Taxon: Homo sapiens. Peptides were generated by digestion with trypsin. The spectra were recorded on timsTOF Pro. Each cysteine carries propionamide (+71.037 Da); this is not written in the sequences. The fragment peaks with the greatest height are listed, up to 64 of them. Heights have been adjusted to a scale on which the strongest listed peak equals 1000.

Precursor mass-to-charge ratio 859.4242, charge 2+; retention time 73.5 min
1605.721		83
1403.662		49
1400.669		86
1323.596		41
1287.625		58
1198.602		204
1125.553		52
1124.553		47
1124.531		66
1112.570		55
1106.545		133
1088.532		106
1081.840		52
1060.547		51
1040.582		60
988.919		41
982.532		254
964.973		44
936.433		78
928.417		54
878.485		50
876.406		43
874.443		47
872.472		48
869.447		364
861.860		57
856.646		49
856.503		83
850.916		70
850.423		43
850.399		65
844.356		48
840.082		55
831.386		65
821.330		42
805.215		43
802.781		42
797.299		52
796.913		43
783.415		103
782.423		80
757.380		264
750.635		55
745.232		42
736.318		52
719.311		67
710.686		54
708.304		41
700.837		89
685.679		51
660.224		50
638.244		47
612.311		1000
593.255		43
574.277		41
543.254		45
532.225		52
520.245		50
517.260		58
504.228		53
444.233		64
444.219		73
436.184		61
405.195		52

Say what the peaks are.
y4 444.219, y6 612.311, y8 782.423, y9 869.447, y10 982.532, y12 1198.602, y14 1400.669, y14^2 700.837, y15^2 757.380, b5 520.245, b7 736.318, b9 936.433, b11 1106.545, b8-H2O 831.386, b11-H2O 1088.532, precursor-H2O^2 850.423, precursor-NH3^2 850.916

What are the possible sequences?
GFLN[Deamidated]SSELSGLPAGPDR [95%]

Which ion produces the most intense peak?
The peak at m/z 612.311 is y6: the last 6 residues (PAGPDR), charge 1+.

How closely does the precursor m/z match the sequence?
The m/z calculates to 859.4232, so the error is +1.1 ppm.

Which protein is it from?
Elongation factor Ts, mitochondrial (TSFM, P43897), residues 162 to 178.

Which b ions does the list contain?
b5, b7, b9 and b11.